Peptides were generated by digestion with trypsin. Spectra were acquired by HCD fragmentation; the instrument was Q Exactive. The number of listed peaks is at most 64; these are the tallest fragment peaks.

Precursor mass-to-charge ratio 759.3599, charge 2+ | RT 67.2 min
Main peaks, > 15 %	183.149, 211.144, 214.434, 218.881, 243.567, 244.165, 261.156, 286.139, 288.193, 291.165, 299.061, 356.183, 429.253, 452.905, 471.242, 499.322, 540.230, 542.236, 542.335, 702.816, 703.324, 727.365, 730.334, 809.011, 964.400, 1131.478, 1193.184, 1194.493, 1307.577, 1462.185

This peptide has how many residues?
Length: 13 residues.

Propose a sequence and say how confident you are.
LPLTEM(+15.99)SPENENK
Est. probability: 99%

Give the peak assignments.
mz,ion
183.149,a2
211.144,b2
261.156,y2
702.816,y12^2
703.324,y12^2 M+1
727.365,p-64^2
730.334,y6
964.400,y8
1194.493,y10
1307.577,y11

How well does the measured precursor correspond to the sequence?
Using the theoretical m/z of 759.3612, one obtains an error of -1.8 ppm.